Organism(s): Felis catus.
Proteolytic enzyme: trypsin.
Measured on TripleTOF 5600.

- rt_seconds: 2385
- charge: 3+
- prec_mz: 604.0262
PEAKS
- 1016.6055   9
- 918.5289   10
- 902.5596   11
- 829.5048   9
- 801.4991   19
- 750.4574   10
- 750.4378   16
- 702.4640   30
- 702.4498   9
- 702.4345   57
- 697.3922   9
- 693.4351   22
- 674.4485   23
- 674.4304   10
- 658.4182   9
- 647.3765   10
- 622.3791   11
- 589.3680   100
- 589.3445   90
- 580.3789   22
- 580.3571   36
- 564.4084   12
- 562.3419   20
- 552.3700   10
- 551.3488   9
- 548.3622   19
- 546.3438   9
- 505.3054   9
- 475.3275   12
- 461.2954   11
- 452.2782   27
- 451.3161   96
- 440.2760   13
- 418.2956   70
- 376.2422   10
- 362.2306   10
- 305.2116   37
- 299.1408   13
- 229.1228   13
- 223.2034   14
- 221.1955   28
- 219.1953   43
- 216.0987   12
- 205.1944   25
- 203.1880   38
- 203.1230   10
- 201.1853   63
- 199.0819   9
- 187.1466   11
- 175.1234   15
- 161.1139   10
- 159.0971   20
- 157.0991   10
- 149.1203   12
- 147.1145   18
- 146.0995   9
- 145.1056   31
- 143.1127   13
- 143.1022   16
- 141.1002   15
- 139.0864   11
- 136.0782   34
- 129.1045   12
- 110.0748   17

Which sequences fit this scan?
- (+304.21)-LGNLVTNTLEK(+304.21) 99%

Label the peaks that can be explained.
305.2116: cleaved tag, 418.2956: b1, 451.3161: y1, 475.3275: b2, 562.3419: y2-H2O, 580.3571: y2, 589.3680: b3, 674.4485: a4, 693.4351: y3, 702.4498: b4, 801.4991: b5, 902.5596: b6, 1016.6055: b7

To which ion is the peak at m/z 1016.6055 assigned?
The peak at m/z 1016.6055 is assigned to b7, which represents the first 7 residues (LGNLVTN), charge 1+.

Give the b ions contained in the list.
b1, b2, b3, b4, b5, b6 and b7.

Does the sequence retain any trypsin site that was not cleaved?
Zero.

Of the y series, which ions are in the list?
y1, y2 and y3.